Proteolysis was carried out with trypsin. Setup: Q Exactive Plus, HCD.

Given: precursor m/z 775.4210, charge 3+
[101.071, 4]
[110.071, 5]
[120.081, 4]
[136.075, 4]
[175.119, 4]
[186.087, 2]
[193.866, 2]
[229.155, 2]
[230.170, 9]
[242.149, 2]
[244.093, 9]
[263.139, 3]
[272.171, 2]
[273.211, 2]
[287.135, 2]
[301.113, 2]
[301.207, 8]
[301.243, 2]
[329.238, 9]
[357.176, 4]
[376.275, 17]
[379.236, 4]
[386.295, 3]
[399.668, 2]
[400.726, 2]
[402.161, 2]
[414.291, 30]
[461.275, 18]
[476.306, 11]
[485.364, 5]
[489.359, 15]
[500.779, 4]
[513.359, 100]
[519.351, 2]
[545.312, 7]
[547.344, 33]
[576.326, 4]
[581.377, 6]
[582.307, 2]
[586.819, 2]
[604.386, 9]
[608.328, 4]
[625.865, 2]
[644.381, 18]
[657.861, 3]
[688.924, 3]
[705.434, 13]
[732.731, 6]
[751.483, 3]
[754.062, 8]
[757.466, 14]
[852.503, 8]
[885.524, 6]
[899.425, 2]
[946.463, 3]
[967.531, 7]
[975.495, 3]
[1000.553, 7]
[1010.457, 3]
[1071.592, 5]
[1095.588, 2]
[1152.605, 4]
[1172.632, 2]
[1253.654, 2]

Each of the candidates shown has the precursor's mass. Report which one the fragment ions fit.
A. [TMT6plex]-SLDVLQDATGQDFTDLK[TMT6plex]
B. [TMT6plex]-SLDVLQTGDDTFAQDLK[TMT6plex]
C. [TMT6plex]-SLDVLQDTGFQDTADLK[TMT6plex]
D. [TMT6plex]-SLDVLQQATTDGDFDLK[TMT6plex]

Candidate A. Ion matches (b and y): 16 for A, 7 for B, 8 for C and 7 for D.

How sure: 99%
Annotation: 376.275 (y1) | 489.359 (y2) | 604.386 (y3) | 705.434 (y4) | 852.503 (y5) | 967.531 (y6) | 1095.588 (y7) | 1152.605 (y8) | 1253.654 (y9) | 545.312 (b3) | 644.381 (b4) | 757.466 (b5) | 885.524 (b6) | 1000.553 (b7) | 1071.592 (b8) | 1172.632 (b9) | 287.135 (int(TGQ)) | 301.113 (int(GQD)) | 357.176 (int(LQD)) | 402.161 (int(TGQD)) | 101.071 (Imm-Q) | 120.081 (Imm-F) | 230.170 (whole tag)